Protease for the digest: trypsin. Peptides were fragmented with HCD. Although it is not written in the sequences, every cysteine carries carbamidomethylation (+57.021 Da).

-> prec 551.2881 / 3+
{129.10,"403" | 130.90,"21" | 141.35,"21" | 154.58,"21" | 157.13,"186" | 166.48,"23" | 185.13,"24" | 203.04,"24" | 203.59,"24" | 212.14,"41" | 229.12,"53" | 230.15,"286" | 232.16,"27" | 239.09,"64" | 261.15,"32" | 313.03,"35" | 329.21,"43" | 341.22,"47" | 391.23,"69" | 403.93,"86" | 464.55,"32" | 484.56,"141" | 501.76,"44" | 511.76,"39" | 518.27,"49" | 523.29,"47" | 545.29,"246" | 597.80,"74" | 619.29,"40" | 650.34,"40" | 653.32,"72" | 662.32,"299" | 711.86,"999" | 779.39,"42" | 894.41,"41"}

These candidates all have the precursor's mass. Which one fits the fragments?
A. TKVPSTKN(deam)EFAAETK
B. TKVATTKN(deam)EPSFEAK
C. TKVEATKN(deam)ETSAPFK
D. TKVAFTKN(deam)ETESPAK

C, that is, TKVEATKN(deam)ETSAPFK. b and y ions matched: 4 for A, 4 for B, 11 for C and 4 for D.

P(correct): 0.99
Ion assignments: 129.10 is y1-H2O; 212.14 is b2-H2O; 229.12 is internal VE; 230.15 is b2; 329.21 is b3; 391.23 is y3; 501.76 is b9++; 511.76 is y9++; 545.29 is precursor-H2O+++; 597.80 is y11++; 650.34 is y6; 653.32 is y12-H2O++; 662.32 is y12++; 711.86 is y13++; 779.39 is y7; 894.41 is y8